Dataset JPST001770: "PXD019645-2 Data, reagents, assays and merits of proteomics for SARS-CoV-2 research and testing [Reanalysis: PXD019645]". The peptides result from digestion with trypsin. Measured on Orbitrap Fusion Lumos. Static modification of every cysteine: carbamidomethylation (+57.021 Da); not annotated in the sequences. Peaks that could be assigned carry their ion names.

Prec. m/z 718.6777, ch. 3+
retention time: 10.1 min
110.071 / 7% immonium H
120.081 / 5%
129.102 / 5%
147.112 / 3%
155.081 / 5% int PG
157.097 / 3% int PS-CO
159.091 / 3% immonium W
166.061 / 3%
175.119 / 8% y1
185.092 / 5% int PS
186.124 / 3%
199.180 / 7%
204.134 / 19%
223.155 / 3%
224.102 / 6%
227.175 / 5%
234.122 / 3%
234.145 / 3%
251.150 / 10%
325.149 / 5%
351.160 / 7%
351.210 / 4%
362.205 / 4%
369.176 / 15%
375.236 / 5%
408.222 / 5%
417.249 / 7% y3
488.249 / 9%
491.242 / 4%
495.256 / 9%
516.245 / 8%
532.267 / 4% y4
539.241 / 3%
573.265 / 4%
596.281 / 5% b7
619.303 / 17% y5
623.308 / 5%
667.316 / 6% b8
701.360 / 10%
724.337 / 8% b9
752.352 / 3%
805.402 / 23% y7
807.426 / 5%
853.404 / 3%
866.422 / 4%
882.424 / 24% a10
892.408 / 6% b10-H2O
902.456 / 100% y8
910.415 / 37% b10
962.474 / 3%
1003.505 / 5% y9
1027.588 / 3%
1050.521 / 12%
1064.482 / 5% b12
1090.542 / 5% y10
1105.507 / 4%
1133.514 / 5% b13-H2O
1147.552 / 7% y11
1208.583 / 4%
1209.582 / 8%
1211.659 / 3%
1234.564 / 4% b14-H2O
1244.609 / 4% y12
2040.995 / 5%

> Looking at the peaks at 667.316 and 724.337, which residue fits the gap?
The peaks are 57.021 apart, matching glycine (G) with residue mass 57.021.

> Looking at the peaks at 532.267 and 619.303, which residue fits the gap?
For a gap of 87.036, the match is serine (S), with residue mass 87.032.

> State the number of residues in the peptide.
It contains 22 residues.

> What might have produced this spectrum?
GGSGLSHAGWPGSTPSVSDLER
Confidence in the match: 0.99

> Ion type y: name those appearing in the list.
y1, y3, y4, y5, y7, y8, y9, y10, y11 and y12.